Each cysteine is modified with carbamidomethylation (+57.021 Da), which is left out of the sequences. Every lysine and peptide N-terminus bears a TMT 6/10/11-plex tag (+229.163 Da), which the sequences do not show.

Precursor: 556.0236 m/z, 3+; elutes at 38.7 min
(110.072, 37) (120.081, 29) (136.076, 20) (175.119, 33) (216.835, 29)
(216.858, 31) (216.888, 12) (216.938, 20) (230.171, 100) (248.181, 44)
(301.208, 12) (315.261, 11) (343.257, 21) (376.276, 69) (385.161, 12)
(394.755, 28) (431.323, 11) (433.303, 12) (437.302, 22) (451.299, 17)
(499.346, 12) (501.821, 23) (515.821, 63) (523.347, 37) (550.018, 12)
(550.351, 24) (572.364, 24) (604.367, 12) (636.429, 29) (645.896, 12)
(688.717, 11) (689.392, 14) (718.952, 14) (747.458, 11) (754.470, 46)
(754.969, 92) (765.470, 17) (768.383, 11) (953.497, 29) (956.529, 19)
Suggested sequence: KSNLELFK
Probability: 0.99
Chemical formula: C69[13C]12H135N14[15N]3O19 | Mass error: +3.4 ppm | Bond coverage: 5 of 7 | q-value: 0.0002 | Taxon: Rattus norvegicus | Precursor neutral mass: 1665.049 Da
Peak labels:
- cleaved tag, 230.171
- y1, 376.276
- b5²⁺, 515.821
- y2, 523.347
- y3, 636.429
- imm(F), 120.081
- b3²⁺, 394.755
- prec-NH3³⁺, 550.351
- b6²⁺, 572.364
- b4²⁺, 451.299
- y4, 765.470
- b7²⁺, 645.896
- prec-H2O³⁺, 550.018
- y4-H2O, 747.458

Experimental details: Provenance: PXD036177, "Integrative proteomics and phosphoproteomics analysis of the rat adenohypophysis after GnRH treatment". Biological source: Rattus norvegicus. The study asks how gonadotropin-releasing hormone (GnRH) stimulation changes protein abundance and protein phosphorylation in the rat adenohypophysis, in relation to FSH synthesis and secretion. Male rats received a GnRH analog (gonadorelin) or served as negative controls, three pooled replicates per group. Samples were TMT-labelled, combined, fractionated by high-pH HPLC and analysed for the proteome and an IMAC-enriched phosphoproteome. Conditions of this sample: material: adenohypophysis; multiplexed conditions: negative control and GnRH (gonadorelin) treated. Proteolysis: trypsin. Spectra were acquired by HCD fragmentation; the instrument was Q Exactive HF.